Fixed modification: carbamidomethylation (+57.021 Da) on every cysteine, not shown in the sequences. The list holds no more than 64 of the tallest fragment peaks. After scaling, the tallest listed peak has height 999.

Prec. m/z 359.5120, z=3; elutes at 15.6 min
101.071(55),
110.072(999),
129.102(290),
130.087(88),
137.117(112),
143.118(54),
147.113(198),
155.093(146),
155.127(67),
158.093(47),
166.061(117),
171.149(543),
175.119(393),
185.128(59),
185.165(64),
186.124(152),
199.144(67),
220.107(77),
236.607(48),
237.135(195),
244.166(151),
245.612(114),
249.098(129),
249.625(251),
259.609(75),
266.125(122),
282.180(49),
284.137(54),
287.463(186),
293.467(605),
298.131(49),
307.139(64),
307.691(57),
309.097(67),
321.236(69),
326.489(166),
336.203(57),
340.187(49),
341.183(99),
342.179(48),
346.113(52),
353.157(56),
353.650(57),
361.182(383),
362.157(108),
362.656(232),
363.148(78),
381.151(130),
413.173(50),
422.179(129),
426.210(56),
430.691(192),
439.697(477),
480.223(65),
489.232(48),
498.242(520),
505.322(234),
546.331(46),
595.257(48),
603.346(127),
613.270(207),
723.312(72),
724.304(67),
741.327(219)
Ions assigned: 175.119 = y1, 361.182 = y3, 498.242 = y4, 249.625 = y4(2+), 613.270 = y5, 307.139 = y5(2+), 741.327 = y6, 439.697 = y7(2+), 293.467 = y7(3+), 489.232 = y8(2+), 326.489 = y8(3+), 199.144 = b2, 336.203 = b3, 158.093 = y1-NH3, 595.257 = y5-H2O, 298.131 = y5-H2O(2+), 723.312 = y6-H2O, 724.304 = y6-NH3, 362.656 = y6-NH3(2+), 430.691 = y7-H2O(2+), 171.149 = a2, 237.135 = internal VH, 266.125 = internal HQ, 381.151 = internal HQN(+0.98), 480.223 = internal VHQN(+0.98), 101.071 = immonium Q, 110.072 = immonium H
Proposed sequence: VVHQN(+0.98)HGER
Confidence in the match: 99%
PTMs: deamidation on N5 | Precursor mass error: -1.6 ppm | Share of listed intensity explained: 63% | Measured neutral mass: 1075.514 Da

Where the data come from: The specimen is from Homo sapiens. Recorded for this sample: material: prostate tissue, formalin-fixed paraffin-embedded; method: Super-SILAC spike-in standard, SAX fractionation, Q Exactive; extract: whole cell protein extract, FASP digest. Proteins were proteolysed with trypsin. Which fragmentation method? HCD.